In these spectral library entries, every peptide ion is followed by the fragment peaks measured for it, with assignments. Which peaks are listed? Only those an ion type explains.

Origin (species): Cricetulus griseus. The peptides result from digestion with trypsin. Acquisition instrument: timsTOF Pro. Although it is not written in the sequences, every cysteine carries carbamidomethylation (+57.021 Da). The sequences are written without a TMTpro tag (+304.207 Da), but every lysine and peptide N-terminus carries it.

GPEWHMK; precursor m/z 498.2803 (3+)
• (110.07, 100) "imm(H)"
• (159.09, 64) "imm(W)"
• (334.24, 2) "a1"
• (362.23, 14) "b1"
• (413.18, 2) "int PEW"
• (451.32, 6) "y1"
• (560.33, 11) "a3"
• (582.36, 5) "y2"
• (588.33, 16) "b3"
• (719.42, 2) "y3"
ID confidence: 95%

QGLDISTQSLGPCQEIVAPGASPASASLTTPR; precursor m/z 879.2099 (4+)
• (355.20, 11) "int SLGP"
• (373.22, 4) "y3"
• (429.23, 5) "int LDIS"
• (433.27, 12) "b1"
• (490.30, 7) "b2"
• (515.19, 26) "int PCQE"
• (603.37, 15) "b3"
• (656.83, 11) "y14^2+"
• (657.34, 19) "y6-NH3"
• (674.38, 16) "y6"
• (718.40, 100) "b4"
• (745.43, 5) "y7"
• (900.51, 25) "b6-H2O"
• (903.49, 10) "y9"
• (918.52, 23) "b6"
• (1000.54, 50) "y10"
• (1019.57, 8) "b7"
• (1087.58, 14) "y11"
• (1147.63, 5) "b8"
• (1216.63, 9) "b9-H2O"
• (1294.69, 9) "y14-H2O"
• (1312.68, 27) "y14"
• (1347.73, 10) "b10"
• (1918.93, 9) "b15"
ID confidence: 99%